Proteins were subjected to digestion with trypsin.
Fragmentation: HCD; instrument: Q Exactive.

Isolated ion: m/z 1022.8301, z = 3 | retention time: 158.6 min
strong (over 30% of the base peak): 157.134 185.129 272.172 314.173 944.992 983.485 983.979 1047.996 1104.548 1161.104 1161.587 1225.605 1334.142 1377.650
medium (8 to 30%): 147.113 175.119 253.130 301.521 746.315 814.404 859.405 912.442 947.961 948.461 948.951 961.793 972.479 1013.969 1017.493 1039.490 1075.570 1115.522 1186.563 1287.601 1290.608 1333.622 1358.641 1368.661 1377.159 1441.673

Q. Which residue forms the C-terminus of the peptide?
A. Lysine, K.

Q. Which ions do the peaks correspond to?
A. 147.113 = y1, 1115.522 = y10, 1186.563 = y11, 1287.601 = y12, 1358.641 = y13, 912.442 = y17++, 947.961 = y18++, 983.485 = y19++, 1047.996 = y20++, 1104.548 = y21++, 1161.104 = y22++, 1225.605 = y23++, 1333.622 = y25++, 1377.159 = y26++, 1441.673 = y27++, 185.129 = b2, 314.173 = b3, 746.315 = b7, 859.405 = b8, 972.479 = b9, 1039.490 = y20-NH3++, 1368.661 = y26-NH3++, 157.134 = a2, 948.461 = y18++ isotope, 983.979 = y19++ isotope, 1377.650 = y26++ isotope

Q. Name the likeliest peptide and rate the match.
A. ALESSEELLEAANHTLATANNHDFAQAAK
Match probability: 0.99

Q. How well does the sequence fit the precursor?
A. With a calculated m/z of 1022.8303, the error comes to -0.2 ppm.